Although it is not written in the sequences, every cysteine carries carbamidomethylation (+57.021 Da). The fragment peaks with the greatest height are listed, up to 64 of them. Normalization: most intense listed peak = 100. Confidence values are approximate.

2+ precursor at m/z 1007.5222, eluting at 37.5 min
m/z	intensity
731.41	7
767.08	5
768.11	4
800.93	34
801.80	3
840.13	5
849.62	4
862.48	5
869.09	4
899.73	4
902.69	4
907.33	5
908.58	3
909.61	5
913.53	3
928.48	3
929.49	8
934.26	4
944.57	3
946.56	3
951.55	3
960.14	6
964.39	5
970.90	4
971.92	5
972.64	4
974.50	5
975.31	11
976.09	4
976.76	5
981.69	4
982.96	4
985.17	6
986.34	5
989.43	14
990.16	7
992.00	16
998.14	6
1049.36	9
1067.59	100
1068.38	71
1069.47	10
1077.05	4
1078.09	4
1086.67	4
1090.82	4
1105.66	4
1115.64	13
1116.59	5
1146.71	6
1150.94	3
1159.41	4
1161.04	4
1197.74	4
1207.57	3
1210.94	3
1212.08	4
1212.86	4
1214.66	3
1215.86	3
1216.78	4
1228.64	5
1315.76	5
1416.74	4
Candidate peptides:
  VQEQLTSLWEGNQALAAR, 0.90
Mods: none; Precursor mass error: +0.9 ppm; Matched intensity: 28%; Bond coverage: 6 of 17; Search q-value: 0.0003; Protein: Laminin subunit alpha-5 (LAMA5, F7BXV9); Precursor neutral mass: 2013.030 Da
Annotated peaks:
731.41	7	?
767.08	5	?
768.11	4	?
800.93	34	?
801.80	3	?
840.13	5	?
849.62	4	?
862.48	5	?
869.09	4	?
899.73	4	?
902.69	4	?
907.33	5	?
908.58	3	?
909.61	5	?
913.53	3	?
928.48	3	?
929.49	8	y(9)
934.26	4	?
944.57	3	?
946.56	3	?
951.55	3	?
960.14	6	?
964.39	5	?
970.90	4	?
971.92	5	?
972.64	4	?
974.50	5	?
975.31	11	?
976.09	4	?
976.76	5	?
981.69	4	?
982.96	4	?
985.17	6	?
986.34	5	?
989.43	14	?
990.16	7	?
992.00	16	?
998.14	6	?
1049.36	9	?
1067.59	100	b(9)-H2O
1068.38	71	?
1069.47	10	?
1077.05	4	?
1078.09	4	?
1086.67	4	?
1090.82	4	?
1105.66	4	?
1115.64	13	y(10)
1116.59	5	y(10) 13C
1146.71	6	?
1150.94	3	?
1159.41	4	?
1161.04	4	?
1197.74	4	?
1207.57	3	?
1210.94	3	?
1212.08	4	?
1212.86	4	?
1214.66	3	b(10)
1215.86	3	?
1216.78	4	?
1228.64	5	y(11)
1315.76	5	y(12)
1416.74	4	y(13)

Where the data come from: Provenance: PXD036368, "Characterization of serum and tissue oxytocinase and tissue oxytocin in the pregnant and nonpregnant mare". Sample organism: Equus caballus. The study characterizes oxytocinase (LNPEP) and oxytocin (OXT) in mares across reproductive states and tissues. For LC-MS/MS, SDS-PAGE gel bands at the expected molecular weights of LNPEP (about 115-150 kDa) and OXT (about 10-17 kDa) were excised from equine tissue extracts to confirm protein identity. Tissue homogenized in RIPA buffer, SDS-PAGE, gel bands excised, in-gel trypsin digestion; nanoLC on PepMap C18 with a 60 min gradient, Orbitrap Fusion positive mode, DDA with CID ion-trap MS/MS. Enzymatic digestion was performed using trypsin. Mass spectrometer: Orbitrap Fusion. Fragments were measured at unit resolution, so match them within 0.5 m/z.